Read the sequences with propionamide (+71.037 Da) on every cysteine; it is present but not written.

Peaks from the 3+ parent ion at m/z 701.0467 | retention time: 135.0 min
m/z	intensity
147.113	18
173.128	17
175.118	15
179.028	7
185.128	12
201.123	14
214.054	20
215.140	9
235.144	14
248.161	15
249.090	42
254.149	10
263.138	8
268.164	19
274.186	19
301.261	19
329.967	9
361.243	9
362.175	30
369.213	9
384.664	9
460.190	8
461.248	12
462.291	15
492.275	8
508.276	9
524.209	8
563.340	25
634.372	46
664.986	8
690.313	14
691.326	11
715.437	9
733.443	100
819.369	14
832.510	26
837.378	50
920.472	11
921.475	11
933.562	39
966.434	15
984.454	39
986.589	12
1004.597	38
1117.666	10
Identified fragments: 147.113 -> y1, 248.161 -> y2, 361.243 -> y3, 462.291 -> y4, 563.340 -> y5, 634.372 -> y6, 733.443 -> y7, 832.510 -> y8, 933.562 -> y9, 1004.597 -> y10, 1117.666 -> y11, 249.090 -> b2, 362.175 -> b3, 461.248 -> b4, 690.313 -> b7, 837.378 -> b8, 984.454 -> b9, 715.437 -> y7-H2O, 986.589 -> y10-H2O, 819.369 -> b8-H2O, 966.434 -> b9-H2O, 173.128 -> internal TV-CO, 185.128 -> internal LA, 201.123 -> internal TV, 215.140 -> internal TL
Sequence: TM[Oxidation]LVGGDFFLATVVATTLTK
Certainty: almost certain, 99%
Calculated mass: 2100.1177 Da | Precursor mass error: +0.3 ppm | Matched intensity: 73% | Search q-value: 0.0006 | Neutral mass: 2100.118 Da | Order not shown by the fragments: T1-M2, G5-D7

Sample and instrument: Conditions of this sample: method: Q Exactive HF. The proteins had been digested by trypsin. Method used for fragmentation: HCD.